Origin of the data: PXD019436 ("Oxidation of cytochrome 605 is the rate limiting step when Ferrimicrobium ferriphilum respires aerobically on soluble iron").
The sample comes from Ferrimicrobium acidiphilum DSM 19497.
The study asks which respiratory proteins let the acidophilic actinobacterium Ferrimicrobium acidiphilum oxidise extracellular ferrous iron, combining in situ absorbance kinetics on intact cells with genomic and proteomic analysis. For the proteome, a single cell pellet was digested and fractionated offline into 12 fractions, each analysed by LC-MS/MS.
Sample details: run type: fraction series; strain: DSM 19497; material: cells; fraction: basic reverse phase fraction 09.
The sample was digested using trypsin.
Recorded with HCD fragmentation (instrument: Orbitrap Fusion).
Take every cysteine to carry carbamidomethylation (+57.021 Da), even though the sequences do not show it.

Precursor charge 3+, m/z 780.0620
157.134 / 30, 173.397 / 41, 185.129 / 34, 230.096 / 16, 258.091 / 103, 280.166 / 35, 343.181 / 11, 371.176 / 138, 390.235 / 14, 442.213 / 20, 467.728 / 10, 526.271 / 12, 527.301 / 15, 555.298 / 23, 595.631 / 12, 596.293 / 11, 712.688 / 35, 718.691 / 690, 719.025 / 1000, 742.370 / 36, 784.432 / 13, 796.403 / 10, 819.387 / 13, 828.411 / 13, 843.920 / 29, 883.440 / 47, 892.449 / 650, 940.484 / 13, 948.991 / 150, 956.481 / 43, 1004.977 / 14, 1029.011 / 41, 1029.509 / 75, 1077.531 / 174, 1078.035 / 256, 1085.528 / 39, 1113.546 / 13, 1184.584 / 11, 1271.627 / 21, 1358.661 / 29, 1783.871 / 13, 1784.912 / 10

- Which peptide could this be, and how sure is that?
  IAPCLPGASLSSVEGDEHKGSVK (prob. 99%)

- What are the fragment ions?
  157.134 = a2+; 185.129 = b2+; 371.176 = internal PCL; 390.235 = y4+; 442.213 = b4+; 527.301 = a5+; 555.298 = b5+; 718.691 = y21+++; 719.025 = y21+++ isotope; 742.370 = y22+++; 784.432 = y7+; 843.920 = y17++; 883.440 = y18-H2O++; 892.449 = y18++; 940.484 = y19-NH3++; 948.991 = y19++; 956.481 = y9+; 1029.011 = y20++; 1029.509 = y20++ isotope; 1077.531 = y21++; 1078.035 = y21++ isotope; 1085.528 = y10+; 1184.584 = y11+; 1271.627 = y12+; 1358.661 = y13+; 1783.871 = y18+